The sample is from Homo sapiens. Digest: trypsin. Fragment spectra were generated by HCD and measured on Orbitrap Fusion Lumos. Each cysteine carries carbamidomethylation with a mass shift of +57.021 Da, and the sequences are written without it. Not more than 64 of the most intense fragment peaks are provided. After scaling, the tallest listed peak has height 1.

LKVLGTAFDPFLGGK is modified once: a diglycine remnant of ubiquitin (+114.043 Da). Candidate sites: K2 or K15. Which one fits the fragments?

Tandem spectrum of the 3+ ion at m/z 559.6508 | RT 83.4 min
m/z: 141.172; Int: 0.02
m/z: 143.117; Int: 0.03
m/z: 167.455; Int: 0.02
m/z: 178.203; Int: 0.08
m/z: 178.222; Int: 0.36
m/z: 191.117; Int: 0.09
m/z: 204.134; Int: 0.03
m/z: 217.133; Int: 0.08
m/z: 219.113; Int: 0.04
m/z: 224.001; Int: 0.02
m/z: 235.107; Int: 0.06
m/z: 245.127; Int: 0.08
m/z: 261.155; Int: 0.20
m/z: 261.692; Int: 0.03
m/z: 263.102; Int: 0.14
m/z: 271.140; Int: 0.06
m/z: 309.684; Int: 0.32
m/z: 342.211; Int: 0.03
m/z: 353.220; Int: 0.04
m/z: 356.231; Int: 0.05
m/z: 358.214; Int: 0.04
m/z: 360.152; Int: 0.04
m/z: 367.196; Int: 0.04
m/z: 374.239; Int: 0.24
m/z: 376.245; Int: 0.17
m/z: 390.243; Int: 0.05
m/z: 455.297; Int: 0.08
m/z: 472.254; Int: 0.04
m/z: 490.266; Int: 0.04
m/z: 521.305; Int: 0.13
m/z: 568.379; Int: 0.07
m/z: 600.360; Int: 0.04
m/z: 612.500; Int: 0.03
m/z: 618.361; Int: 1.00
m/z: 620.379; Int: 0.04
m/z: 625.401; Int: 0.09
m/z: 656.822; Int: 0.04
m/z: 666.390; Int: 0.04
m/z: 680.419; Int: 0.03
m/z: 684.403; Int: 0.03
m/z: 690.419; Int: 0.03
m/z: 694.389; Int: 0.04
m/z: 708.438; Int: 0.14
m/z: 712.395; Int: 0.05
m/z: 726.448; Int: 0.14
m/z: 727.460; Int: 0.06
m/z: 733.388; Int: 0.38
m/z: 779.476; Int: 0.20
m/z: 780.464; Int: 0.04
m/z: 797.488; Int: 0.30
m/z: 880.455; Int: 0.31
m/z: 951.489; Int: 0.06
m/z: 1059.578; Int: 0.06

Fits K2, not K15: y6²⁺ at 309.684, y6 at 618.361 and y7 at 733.388. The modification is located at K2, i.e. LK(+114.04)VLGTAFDPFLGGK.

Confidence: confident, 99%
Fragment annotation:
- internal AF-CO, 191.12
- y2, 204.13
- internal PF-CO, 217.13
- internal AF, 219.11
- internal FD-CO, 235.11
- internal PF, 245.13
- y3, 261.16
- internal FD, 263.10
- y6²⁺, 309.68
- internal K(+114.04)V, 342.21
- b2, 356.23
- internal PFL, 358.21
- internal FDP, 360.15
- y7²⁺, 367.20
- y4, 374.24
- b7-H2O²⁺, 390.24
- b3, 455.30
- internal PFLGG, 472.25
- y5, 521.31
- b4, 568.38
- y6, 618.36
- b5, 625.40
- b6-H2O, 708.44
- b6, 726.45
- y7, 733.39
- b7-H2O, 779.48
- b7-NH3, 780.46
- b7, 797.49
- y8, 880.46
- y9, 951.49
- b9, 1059.58